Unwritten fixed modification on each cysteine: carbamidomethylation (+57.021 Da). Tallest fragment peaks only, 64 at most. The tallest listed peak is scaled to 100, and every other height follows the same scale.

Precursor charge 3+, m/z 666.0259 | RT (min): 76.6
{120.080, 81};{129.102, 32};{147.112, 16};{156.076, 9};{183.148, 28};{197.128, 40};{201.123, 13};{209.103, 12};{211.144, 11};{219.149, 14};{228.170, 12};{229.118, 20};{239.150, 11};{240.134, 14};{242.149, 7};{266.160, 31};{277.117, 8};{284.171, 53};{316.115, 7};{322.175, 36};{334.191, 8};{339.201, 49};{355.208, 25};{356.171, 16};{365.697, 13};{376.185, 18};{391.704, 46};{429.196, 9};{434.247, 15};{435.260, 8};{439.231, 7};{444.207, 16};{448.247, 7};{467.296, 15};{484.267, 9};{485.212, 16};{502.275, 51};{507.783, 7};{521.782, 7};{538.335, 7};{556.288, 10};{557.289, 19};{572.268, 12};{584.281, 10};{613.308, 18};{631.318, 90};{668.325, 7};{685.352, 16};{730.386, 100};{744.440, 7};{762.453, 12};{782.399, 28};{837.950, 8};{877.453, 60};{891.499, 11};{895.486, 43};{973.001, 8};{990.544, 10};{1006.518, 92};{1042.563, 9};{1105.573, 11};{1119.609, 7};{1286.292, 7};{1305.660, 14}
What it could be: {"[Gln->pyro-Glu]-QLPLQKAEDLFVEFAHK": "99%"}
Monoisotopic mass: 1995.0466 Da
Precursor mass error: +4.7 ppm
Intensity explained: 76%
Backbone bonds with an ion: 12 of 16
Protein match: Spectrin alpha chain, erythrocytic 1 (SPTA1, P02549)
Position in protein: 2035-2051
Organism: Homo sapiens
Observed mass: 1995.056 Da
Identified fragments:
120.080 → Imm-F
129.102 → y1-H2O
147.112 → y1
183.148 → int. LP-CO
197.128 → a2
201.123 → int. DL-CO
209.103 → int. AH
211.144 → int. LP
229.118 → int. DL
242.149 → int. LQ
266.160 → y2-H2O
277.117 → int. EF
284.171 → y2
316.115 → int. AED
322.175 → b3
339.201 → int. PLQ
355.208 → y3
356.171 → int. FAH
365.697 → y6++
376.185 → int. DLF
429.196 → int. AEDL
435.260 → b4
439.231 → y7++
444.207 → int. KAED
467.296 → int. PLQK
484.267 → y4-H2O
485.212 → int. EFAH
502.275 → y4
538.335 → int. PLQKA
613.308 → y5-H2O
631.318 → y5
730.386 → y6
744.440 → b7-H2O
762.453 → b7
837.950 → y14++
877.453 → y7
891.499 → b8
990.544 → y8
1006.518 → b9
1105.573 → y9
1119.609 → b10

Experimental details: Species of origin: Homo sapiens. Conditions of this sample: clinical group: histologically normal; time: fetal; material: liver; extract: basic reversed-phase peptide fractionation; method: basic reversed-phase fractionation, LTQ Orbitrap Elite; fraction: 01. Proteolysis: trypsin. Fragmentation by HCD.